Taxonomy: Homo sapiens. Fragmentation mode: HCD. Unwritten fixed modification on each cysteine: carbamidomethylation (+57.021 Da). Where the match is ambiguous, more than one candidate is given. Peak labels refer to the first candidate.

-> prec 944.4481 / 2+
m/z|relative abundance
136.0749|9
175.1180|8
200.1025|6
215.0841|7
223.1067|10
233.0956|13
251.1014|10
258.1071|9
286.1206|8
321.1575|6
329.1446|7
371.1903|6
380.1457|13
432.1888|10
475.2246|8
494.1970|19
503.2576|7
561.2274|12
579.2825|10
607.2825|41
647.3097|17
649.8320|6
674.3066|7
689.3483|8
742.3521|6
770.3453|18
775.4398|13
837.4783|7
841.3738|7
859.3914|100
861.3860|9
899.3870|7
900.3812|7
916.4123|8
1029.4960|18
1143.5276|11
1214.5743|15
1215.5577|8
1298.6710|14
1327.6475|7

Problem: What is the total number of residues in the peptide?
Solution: It contains 18 residues.

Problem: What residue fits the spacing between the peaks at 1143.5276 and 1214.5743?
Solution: gap=71.0467; residue=alanine (A); residue mass=71.0371

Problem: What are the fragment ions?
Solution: {"imm Y": 136.0749, "internal AQ": 200.1025, "b2-H2O": 215.0841, "b2": 233.0956, "internal QE": 258.1071, "b3-H2O": 286.1206, "internal AQE": 329.1446, "internal QEL": 371.1903, "b4": 432.1888, "internal PDSGH": 494.1970, "y4": 503.2576, "b5": 561.2274, "internal PDSGHL": 607.2825, "y6": 647.3097, "b6": 674.3066, "b8-H2O": 841.3738, "b8": 859.3914, "b9-NH3": 899.3870, "b9": 916.4123, "b10": 1029.4960, "y11": 1143.5276, "y12": 1214.5743, "y13": 1327.6475}

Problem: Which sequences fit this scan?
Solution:
- MTAQELANGIPDSGHLYA - very strong, 99%

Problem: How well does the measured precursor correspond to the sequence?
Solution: Computed m/z 944.4489, giving -0.9 ppm error.